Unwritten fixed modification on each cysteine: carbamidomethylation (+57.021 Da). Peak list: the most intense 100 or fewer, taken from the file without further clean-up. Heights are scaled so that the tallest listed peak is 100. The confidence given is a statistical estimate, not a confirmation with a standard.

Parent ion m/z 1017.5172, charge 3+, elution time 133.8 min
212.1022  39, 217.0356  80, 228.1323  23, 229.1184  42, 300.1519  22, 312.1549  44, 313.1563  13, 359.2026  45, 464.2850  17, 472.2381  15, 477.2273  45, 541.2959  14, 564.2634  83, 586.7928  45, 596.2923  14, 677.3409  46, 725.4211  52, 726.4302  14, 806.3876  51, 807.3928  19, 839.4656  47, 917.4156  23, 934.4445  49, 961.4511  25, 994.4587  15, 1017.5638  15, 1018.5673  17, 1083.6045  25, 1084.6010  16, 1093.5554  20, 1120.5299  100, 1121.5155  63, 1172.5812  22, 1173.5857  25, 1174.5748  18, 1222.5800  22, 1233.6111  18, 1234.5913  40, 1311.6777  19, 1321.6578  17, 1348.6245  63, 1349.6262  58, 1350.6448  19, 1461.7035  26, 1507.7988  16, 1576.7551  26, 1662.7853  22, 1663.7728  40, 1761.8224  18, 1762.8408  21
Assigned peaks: 228.1323 int NL | 229.1184 b2 | 472.2381 b4 | 477.2273 y4 | 564.2634 y5 | 586.7928 b11-18^2 | 677.3409 y6 | 806.3876 y7 | 807.3928 y7 M+1 | 917.4156 y8-17 | 934.4445 y8 | 1093.5554 y19-17^2 | 1120.5299 y9 | 1172.5812 b11-18 | 1173.5857 b11-17 | 1233.6111 y10 | 1348.6245 y11 | 1349.6262 y11 M+1 | 1461.7035 y12 | 1662.7853 y14
Leading candidate: DLKDTSTSIQTVVSNLDIWQELSSNEK (90%)
Elemental formula: C130H212N34O50
Theoretical neutral mass: 3049.5092 Da
Intensity explained: 49%

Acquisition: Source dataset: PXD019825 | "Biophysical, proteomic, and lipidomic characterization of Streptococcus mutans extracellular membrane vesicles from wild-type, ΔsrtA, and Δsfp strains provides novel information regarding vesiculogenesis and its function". The sample was obtained from Streptococcus mutans serotype C. Experimental condition: material: cytoplasmic membrane; medium: Terleckyj defined medium; genotype: srtA deletion. Digested with trypsin. Recorded on Q Exactive HF.